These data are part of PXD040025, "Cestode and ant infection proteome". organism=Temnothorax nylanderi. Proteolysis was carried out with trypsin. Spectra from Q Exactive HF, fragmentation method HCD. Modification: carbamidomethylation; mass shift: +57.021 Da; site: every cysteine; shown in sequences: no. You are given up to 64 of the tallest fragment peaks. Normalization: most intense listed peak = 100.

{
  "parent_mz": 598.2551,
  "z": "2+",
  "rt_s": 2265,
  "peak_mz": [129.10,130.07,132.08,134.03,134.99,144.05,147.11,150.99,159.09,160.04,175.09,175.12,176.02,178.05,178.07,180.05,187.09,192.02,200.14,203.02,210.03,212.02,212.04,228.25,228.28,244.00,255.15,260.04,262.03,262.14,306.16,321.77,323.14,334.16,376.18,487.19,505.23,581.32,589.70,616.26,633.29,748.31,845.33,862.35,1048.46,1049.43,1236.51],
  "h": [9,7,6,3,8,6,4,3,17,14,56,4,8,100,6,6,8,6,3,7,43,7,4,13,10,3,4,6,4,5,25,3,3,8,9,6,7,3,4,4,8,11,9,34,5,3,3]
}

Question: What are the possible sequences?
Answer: FWNDQENDK, probability 99%

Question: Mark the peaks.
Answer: 147.11 y1; 262.14 y2; 376.18 y3; 505.23 y4; 748.31 y6; 862.35 y7; 334.16 b2; 129.10 y1-H2O; 616.26 y5-NH3; 845.33 y7-NH3; 306.16 a2; 159.09 immonium W

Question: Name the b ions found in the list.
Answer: b2.

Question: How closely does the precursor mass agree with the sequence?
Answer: The error is +1.2 ppm relative to the theoretical m/z of 598.2544.

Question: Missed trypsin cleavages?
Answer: Zero.

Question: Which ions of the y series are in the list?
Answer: y1, y2, y3, y4, y6 and y7.